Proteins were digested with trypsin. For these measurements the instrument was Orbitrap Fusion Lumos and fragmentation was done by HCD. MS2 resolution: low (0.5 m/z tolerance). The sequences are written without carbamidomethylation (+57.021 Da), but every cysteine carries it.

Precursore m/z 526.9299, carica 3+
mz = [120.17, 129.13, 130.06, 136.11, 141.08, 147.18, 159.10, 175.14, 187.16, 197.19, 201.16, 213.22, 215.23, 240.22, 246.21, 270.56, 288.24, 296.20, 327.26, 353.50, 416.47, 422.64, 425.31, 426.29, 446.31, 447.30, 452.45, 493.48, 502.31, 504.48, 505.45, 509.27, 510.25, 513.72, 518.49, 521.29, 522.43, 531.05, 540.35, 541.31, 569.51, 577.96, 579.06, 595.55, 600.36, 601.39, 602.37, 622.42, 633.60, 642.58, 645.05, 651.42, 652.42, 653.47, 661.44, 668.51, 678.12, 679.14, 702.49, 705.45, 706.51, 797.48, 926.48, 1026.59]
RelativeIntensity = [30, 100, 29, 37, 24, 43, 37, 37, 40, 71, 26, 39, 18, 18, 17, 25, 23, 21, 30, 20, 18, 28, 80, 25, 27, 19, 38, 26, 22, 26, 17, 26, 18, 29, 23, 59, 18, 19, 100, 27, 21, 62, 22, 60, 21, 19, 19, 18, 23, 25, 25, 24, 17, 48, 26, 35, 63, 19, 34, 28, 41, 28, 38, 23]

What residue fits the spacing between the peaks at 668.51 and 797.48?
They sit 128.97 apart, and that matches glutamate (E) (residue mass 129.04).

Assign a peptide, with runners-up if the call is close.
1. (pyro)-QIAEKDEEIDHLR: near certain

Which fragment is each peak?
y1	175.14
y2	288.24
y4	540.35
y5	653.47
y5 2+	327.26
y8	1026.59
y8 2+	513.72
y10 2+	642.58
y11 2+	678.12
y11 3+	452.45
b3	296.20
b6	668.51
b7	797.48
b8	926.48
a2	197.19
y3 2+ or b4 2+	213.22
y3 or b4	425.31
b10 2+ or y9 2+	577.96
precursor-H2O 3+	521.29
y4 isotope	541.31

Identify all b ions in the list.
b3, b6, b7 and b8.

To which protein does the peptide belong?
Uncharacterized protein (A0A913XCH2), residues 740 to 752 (shared; other genes: 1).

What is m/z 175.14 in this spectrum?
The annotation at m/z 175.14 is y1, which stands for the last residue (R), charge 1+.

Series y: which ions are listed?
y1, y2, y4, y5, y8, y10 and y11.